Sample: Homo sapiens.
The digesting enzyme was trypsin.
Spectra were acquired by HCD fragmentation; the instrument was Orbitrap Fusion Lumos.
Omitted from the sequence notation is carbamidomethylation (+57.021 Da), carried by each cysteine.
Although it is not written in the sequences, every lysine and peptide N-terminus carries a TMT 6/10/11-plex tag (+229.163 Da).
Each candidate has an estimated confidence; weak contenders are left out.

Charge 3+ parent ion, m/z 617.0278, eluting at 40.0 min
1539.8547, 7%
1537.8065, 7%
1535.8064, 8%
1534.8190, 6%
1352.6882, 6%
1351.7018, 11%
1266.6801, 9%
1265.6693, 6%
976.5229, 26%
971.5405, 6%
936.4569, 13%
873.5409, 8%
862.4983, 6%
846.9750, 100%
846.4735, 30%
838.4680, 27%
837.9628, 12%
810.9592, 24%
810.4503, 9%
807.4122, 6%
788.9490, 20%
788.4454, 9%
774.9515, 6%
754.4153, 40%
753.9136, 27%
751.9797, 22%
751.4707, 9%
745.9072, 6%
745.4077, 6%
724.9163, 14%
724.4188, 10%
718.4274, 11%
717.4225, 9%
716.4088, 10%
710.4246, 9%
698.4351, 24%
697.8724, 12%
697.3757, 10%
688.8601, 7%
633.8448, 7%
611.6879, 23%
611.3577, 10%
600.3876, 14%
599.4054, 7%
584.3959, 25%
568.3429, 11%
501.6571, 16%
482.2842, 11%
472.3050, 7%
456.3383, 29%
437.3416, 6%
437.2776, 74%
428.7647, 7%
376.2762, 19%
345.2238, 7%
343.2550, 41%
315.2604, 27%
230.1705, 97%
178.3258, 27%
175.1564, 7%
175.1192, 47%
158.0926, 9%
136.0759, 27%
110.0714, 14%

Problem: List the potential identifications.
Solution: ILQNYDNKQVR
Confidence in the match: very strong, 99%

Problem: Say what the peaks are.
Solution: {"136.08": "imm. Y", "158.09": "y1-NH3", "175.12": "y1", "230.17": "tag ion", "315.26": "a1", "343.26": "b1", "428.76": "y5-NH3++", "437.28": "y5++", "456.34": "b2", "584.40": "b3", "611.36": "parent-NH3+++", "611.69": "parent-NH3+++ isotope", "688.86": "y9-NH3++", "697.38": "y9++", "697.87": "y9++ isotope", "698.44": "b4", "724.42": "b8++", "724.92": "b8++ isotope", "745.41": "y10-NH3++", "745.91": "y10-NH3++ isotope", "753.91": "y10++", "754.42": "y10++ isotope", "788.45": "b9++", "873.54": "y5", "971.54": "y6-NH3", "976.52": "b6", "1265.67": "y8", "1266.68": "y8 isotope"}